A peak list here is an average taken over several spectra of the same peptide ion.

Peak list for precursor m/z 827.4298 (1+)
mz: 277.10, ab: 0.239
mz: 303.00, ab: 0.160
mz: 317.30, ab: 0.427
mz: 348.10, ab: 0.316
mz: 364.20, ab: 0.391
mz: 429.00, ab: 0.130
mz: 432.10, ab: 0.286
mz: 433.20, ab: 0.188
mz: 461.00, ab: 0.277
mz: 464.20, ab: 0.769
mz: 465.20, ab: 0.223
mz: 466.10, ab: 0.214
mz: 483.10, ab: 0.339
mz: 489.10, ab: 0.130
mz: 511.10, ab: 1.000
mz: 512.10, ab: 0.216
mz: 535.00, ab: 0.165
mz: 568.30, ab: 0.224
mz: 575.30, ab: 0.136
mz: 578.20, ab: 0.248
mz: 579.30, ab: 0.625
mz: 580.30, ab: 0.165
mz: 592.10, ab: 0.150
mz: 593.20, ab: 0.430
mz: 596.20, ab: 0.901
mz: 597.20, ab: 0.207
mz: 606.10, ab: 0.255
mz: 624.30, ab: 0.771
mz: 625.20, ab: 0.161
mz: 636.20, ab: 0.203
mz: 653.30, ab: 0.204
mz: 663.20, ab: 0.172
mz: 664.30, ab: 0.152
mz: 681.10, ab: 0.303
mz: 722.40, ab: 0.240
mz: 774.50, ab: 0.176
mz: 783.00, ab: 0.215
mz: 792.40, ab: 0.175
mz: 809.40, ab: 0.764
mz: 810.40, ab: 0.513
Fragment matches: y3 = 317.30 | b3 = 364.20 | y4 = 464.20 | y4 M+1 = 465.20 | a4 = 483.10 | b4 = 511.10 | b4 M+1 = 512.10 | y5-H2O = 575.30 | y5 = 593.20 | a5 = 596.20 | b5-H2O = 606.10 | b5 = 624.30 | b5 M+1 = 625.20 | a6 = 653.30 | b6-H2O = 663.20 | b6 = 681.10 | precursor-H2O = 809.40
Possible sequences:
1) YAEFIGK - almost certain
Mods: none
Theoretical neutral mass: 826.4225 Da
Intensity explained: 58%
Cleavages seen: 5 of 6
Protein: Serine/threonine kinase YeaG (yeaG, P0ACY3)
Residues: 479-485
Protein's organism: Escherichia coli
Order not shown by the fragments: Y1-A2

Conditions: Sample organism: Escherichia coli. Fragmented using CID. Fragment m/z values are accurate only to about 0.5.